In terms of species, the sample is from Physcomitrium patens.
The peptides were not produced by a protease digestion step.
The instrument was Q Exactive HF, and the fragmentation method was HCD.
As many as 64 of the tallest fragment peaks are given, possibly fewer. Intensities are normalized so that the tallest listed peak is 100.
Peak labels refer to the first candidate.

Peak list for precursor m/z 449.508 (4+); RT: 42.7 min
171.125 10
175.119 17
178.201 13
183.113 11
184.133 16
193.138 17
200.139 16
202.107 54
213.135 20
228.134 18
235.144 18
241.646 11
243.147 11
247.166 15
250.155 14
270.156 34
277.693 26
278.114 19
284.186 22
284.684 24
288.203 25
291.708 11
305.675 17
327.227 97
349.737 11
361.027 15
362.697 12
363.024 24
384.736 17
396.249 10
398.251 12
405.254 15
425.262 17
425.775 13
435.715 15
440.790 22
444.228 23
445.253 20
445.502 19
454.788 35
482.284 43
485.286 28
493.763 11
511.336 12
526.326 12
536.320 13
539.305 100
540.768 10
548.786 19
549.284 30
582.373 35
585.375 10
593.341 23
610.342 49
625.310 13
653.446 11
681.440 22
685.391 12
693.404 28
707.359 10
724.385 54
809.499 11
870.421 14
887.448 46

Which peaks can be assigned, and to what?
175.119 [y1 +R]; 288.203 [y2 +L]; 425.262 [y3 +H]; 213.135 [y3(2+)]; 482.284 [y4 +G]; 241.646 [y4(2+)]; 539.305 [y5 +G]; 610.342 [y6 +A]; 305.675 [y6(2+)]; 724.385 [y7 +N]; 362.697 [y7(2+)]; 887.448 [y8 +Y]; 444.228 [y8(2+)]; 493.763 [y9(2+) +V]; 270.156 [b2 +(ac)-AR]; 398.251 [b3 +K]; 511.336 [b4 +L]; 582.373 [b5 +A]; 681.440 [b6 +V]; 809.499 [b7 +Q]; 405.254 [b7(2+)]; 454.788 [b8(2+) +V]; 536.320 [b9(2+) +Y]; 593.341 [b10(2+) +N]; 707.359 [y7-17]; 870.421 [y8-17]; 435.715 [y8-17(2+)]; 549.284 [y10-17(2+)]; 247.166 [b4-18(2+)]; 396.249 [b7-18(2+)]; 653.446 [a6]; 445.253 [precursor-17(4+)]; 200.139 [VQ-28 internal]; 228.134 [VQ internal]; 278.114 [YN internal]; 445.502 [precursor-17(4+) 13C]

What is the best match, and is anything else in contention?
(ac)-ARKLAVQVYNAGGHLR (high)

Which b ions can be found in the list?
b2, b3, b4, b5, b6, b7, b8, b9 and b10.

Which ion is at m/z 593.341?
The m/z 593.341 peak is b10(2+), meaning the first 10 residues (ARKLAVQVYN), charge 2+.